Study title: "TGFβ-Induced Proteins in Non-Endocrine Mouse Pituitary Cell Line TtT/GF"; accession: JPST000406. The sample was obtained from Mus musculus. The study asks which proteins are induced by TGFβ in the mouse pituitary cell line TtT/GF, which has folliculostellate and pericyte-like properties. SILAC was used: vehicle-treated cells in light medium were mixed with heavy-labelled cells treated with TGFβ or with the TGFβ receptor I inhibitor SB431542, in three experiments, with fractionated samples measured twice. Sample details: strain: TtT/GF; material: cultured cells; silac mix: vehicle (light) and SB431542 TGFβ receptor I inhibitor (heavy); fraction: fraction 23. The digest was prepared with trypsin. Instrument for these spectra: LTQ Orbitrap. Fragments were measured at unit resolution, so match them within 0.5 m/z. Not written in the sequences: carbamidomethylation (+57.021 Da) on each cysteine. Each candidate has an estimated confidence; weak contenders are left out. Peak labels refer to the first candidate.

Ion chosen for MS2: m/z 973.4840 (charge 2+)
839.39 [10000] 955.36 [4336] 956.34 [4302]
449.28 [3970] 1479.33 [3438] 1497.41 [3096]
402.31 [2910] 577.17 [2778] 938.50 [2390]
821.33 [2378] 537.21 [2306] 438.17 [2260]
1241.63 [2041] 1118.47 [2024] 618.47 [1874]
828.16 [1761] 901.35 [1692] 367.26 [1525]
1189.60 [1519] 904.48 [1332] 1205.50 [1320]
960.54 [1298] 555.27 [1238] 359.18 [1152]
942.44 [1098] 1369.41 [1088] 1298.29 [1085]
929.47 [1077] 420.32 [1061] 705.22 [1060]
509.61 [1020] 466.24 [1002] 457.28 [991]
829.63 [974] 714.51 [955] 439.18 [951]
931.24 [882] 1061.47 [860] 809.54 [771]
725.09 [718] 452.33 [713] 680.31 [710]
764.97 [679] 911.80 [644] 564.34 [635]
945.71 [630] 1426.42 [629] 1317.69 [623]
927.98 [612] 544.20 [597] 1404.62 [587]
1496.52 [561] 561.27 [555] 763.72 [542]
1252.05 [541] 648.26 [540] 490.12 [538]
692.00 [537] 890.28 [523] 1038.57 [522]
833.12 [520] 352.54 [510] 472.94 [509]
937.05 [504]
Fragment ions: 449.28 y(5); 577.17 y(7); 648.26 y(8); 705.22 y(9); 890.28 y(12); 1061.47 y(15); 1118.47 y(16); 1189.60 y(17); 1317.69 y(19); 1404.62 y(20); 809.54 y(23)++; 828.16 b(11); 942.44 b(13); 1241.63 b(18); 1369.41 b(20); 1497.41 b(22); 764.97 y(22)-H2O++; 1038.57 b(15)-H2O
Peptide call: GTVAAAASGAAGGGGGGAGAGAPGGGR(+6.02) [99%]
Molecular formula: C70[13C]6H126N30O30; Theoretical neutral mass: 1944.9457 Da; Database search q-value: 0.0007; Protein's organism: Mus musculus; Neutral mass: 1944.953 Da; Order not fixed by the main ion series: G1-A4, G9-A10, G16-A18, G21-A22, P23-R27